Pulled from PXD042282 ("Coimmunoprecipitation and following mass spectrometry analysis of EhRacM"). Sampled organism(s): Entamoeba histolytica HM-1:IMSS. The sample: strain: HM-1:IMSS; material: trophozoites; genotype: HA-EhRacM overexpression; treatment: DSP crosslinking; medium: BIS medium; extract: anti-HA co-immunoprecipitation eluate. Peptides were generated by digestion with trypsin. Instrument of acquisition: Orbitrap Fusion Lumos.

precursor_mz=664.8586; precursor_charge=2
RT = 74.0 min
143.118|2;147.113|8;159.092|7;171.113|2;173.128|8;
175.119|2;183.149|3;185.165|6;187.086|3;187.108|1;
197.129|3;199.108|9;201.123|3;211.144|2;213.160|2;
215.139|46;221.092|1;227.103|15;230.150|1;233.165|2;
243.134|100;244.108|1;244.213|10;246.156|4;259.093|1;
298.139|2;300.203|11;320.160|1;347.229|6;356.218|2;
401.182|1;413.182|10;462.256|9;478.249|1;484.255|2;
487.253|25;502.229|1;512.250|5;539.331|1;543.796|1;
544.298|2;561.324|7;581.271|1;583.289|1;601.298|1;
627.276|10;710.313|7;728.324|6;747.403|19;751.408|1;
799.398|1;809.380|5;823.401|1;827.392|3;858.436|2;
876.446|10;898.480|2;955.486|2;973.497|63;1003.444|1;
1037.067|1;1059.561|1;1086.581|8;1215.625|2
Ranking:
1. LEIPEWVDTVK - 99%
Explained intensity: 82%
Bonds covered: 9 of 10
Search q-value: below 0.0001
Peak annotations: 147.113 [y1] | 159.092 [W immonium] | 173.128 [TV-CO internal] | 183.149 [IP-CO internal] | 199.108 [PE-CO internal] | 201.123 [TV internal] | 211.144 [IP internal] | 215.139 [a2] | 227.103 [PE internal] | 243.134 [b2] | 347.229 [y3] | 356.218 [b3] | 401.182 [WVD internal] | 413.182 [PEW internal] | 462.256 [y4] | 478.249 [y8-H2O++] | 487.253 [y8++] | 502.229 [WVDT internal] | 512.250 [PEWV internal] | 543.796 [y9++] | 544.298 [y5-NH3] | 561.324 [y5] | 627.276 [PEWVD internal] | 728.324 [PEWVDT internal] | 747.403 [y6] | 858.436 [y7-H2O] | 876.446 [y7] | 955.486 [y8-H2O] | 973.497 [y8] | 1086.581 [y9] | 1215.625 [y10]